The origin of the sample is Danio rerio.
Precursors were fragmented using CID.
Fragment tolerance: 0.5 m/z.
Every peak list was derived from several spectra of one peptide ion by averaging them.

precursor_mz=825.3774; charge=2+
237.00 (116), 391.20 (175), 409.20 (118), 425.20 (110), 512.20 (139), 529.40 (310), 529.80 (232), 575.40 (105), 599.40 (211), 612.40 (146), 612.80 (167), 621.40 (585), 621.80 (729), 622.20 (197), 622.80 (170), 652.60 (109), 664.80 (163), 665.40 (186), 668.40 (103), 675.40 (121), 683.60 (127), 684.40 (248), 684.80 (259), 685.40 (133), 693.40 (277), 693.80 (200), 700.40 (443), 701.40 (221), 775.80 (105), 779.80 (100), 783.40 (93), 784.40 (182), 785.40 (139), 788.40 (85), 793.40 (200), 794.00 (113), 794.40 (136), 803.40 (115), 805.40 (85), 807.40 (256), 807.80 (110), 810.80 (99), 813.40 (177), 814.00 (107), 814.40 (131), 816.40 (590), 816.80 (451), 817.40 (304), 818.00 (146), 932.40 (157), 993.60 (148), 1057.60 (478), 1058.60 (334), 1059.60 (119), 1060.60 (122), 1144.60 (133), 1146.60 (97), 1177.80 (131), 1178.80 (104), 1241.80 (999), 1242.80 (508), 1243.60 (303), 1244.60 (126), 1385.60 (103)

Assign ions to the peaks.
391.20  b4-H2O
409.20  b4
425.20  y3
512.20  y4
529.40  y9++
575.40  b6-H2O
599.40  y5
621.40  y11++
664.80  y12++
693.40  y13++
700.40  y6
701.40  y6 isotope
813.40  y7
816.40  precursor-H2O++
1057.60  y9
1058.60  y9 isotope
1144.60  y10
1241.80  y11
1242.80  y11 isotope
1385.60  y13

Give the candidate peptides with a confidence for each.
- TYGSPSPM(ox)ITSSSYR 0.99

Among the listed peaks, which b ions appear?
b4.

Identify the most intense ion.
The ion y11 gives the peak at m/z 1241.80; it corresponds to the last 11 residues (PSPMITSSSYR), charge 1+.